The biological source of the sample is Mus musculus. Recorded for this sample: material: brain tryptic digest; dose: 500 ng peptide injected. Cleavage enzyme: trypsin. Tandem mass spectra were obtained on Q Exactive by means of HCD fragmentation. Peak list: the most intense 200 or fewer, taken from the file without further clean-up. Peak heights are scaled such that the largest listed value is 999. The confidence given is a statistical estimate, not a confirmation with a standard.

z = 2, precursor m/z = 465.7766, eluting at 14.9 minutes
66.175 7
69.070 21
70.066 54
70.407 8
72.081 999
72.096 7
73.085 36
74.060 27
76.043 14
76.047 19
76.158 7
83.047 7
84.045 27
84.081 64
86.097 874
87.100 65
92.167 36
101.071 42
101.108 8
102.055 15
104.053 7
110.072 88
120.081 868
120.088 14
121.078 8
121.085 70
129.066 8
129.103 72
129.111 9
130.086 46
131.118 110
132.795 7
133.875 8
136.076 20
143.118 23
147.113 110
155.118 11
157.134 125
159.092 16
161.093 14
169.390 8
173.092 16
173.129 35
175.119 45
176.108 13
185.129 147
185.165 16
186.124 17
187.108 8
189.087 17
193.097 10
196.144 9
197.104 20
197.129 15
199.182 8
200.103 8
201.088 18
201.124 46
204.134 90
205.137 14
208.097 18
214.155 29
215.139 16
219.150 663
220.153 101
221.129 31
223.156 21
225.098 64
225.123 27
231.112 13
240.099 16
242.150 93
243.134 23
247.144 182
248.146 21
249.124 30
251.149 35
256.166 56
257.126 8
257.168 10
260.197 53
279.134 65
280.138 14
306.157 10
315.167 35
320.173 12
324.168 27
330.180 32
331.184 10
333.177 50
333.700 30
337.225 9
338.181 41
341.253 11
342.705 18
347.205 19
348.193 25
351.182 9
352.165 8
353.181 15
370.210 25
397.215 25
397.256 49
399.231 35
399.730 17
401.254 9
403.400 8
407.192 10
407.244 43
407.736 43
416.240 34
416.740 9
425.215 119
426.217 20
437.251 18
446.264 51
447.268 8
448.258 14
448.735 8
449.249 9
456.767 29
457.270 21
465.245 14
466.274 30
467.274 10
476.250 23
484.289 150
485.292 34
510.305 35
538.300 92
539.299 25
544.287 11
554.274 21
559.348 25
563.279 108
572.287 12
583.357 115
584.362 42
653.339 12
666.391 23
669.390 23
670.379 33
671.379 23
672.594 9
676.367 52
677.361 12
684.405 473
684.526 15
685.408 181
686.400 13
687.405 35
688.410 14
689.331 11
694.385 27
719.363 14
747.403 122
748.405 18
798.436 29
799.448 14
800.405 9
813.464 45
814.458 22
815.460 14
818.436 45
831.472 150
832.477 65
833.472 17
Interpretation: VFTVSHIK
Confidence: 0.99
Calculated mass: 929.5335 Da; Error: +5.6 ppm; Explained intensity: 69%; Bond coverage: 7 of 7; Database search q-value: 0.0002; Protein's organism: Mus musculus
Ions assigned: 72.08 Imm-V, 73.09 Imm-V 13C, 74.06 Imm-T, 84.08 Imm-K-NH3, 86.10 Imm-L/I, 87.10 Imm-L/I 13C, 101.11 Imm-K, 110.07 Imm-H, 120.08 Imm-F, 121.09 Imm-F 13C, 129.10 y1-H2O, 130.09 y1-NH3, 147.11 y1, 173.13 internal TV-CO, 187.11 internal VS, 197.10 internal SH-CO, 201.12 internal TV, 219.15 a2, 220.15 a2 13C, 221.13 internal FT-CO, 223.16 internal HI-CO, 225.10 internal SH, 231.11 internal FT-H2O, 247.14 b2, 248.15 b2 13C, 249.12 internal FT, 251.15 internal HI, 260.20 y2, 306.16 internal VSH-H2O, 320.17 internal SHI-H2O, 324.17 internal VSH, 330.18 b3-H2O, 331.18 b3-H2O 13C, 333.70 y6-H2O²⁺, 338.18 internal SHI, 342.71 y6²⁺, 348.19 b3, 397.26 y3, 416.24 y7²⁺, 416.74 y7²⁺ 13C, 425.22 internal TVSH, 426.22 internal TVSH 13C, 437.25 internal VSHI, 456.77 parent-H2O²⁺, 457.27 parent-H2O²⁺ 13C, 484.29 y4, 485.29 y4 13C, 583.36 y5, 584.36 y5 13C, 653.34 b6-H2O, 666.39 y6-H2O, 684.41 y6, 685.41 y6 13C, 813.46 y7-H2O, 831.47 y7, 832.48 y7 13C